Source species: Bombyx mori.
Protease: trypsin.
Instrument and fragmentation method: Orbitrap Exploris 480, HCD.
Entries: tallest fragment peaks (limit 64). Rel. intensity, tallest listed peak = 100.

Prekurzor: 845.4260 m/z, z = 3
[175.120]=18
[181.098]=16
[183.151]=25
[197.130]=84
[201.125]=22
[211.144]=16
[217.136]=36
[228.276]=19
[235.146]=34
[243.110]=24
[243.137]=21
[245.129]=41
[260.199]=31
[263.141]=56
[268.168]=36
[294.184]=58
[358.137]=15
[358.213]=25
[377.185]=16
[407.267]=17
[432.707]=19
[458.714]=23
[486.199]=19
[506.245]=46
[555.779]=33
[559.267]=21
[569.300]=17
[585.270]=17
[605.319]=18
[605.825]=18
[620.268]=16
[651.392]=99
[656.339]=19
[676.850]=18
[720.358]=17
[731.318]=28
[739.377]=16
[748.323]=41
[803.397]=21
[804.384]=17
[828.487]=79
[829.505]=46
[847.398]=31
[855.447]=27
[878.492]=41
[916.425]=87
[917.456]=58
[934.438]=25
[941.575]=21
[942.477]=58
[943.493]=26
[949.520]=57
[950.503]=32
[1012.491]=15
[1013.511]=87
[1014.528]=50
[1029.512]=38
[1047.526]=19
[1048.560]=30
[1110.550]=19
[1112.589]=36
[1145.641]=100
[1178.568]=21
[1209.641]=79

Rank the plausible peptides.
- VYNQDQVSIMFPVASGM(ox)PFIFK (99%)

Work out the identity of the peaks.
{"1145.641": "y11-CH4SO", "651.392": "y5", "916.425": "b8-H2O", "1013.511": "y9", "197.130": "int PV", "1209.641": "y11", "942.477": "y8", "294.184": "y2", "949.520": "y9-CH4SO", "263.141": "b2", "748.323": "b6", "245.129": "b2-H2O", "1029.512": "b9-H2O", "1112.589": "y10", "268.168": "int PVA", "235.146": "a2", "847.398": "b7", "731.318": "b6-NH3", "855.447": "y7", "934.438": "b8", "358.213": "int PFI", "243.110": "int NQ", "201.125": "int SI", "1178.568": "b10", "486.199": "int NQDQ", "1047.526": "b9", "605.825": "y11²⁺ M+1", "605.319": "y11²⁺", "407.267": "y3", "620.268": "b5", "377.185": "b3", "358.137": "int NQD"}

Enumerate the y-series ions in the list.
y2, y3, y5, y7, y8, y9, y10 and y11.

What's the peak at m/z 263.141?
The m/z 263.141 peak is b2, meaning the first 2 residues (VY), charge 1+.